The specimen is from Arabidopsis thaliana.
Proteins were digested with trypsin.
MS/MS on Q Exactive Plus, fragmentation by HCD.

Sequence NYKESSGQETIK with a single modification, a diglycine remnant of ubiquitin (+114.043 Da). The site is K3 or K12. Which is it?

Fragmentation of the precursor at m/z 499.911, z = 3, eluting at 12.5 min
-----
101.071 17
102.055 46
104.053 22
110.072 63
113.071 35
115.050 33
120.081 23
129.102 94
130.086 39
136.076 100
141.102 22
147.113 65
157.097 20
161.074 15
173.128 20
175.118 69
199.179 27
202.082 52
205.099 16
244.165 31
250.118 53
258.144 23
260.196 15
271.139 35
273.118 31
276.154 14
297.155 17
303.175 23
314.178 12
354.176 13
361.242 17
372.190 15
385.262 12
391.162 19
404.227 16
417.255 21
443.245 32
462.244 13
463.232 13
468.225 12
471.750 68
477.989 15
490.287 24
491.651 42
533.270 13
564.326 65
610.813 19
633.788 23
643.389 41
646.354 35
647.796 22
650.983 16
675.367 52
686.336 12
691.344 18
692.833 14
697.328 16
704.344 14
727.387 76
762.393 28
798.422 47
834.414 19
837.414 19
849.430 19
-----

Site assignment: K3 (NYK[+114.0429]ESSGQETIK). The observation of y1 at 147.113, y6 at 675.367 and y7 at 762.393 is consistent with K3 and inconsistent with K12.

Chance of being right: 99%
Ion assignments:
m/z 147.113: y1
m/z 260.196: y2
m/z 361.242: y3
m/z 490.287: y4
m/z 675.367: y6
m/z 762.393: y7
m/z 849.430: y8
m/z 610.813: y10^2+
m/z 129.102: y1-H2O
m/z 130.086: y1-NH3
m/z 250.118: a2
m/z 273.118: int SGQ
m/z 101.071: imm. Q
m/z 102.055: imm. E
m/z 136.076: imm. Y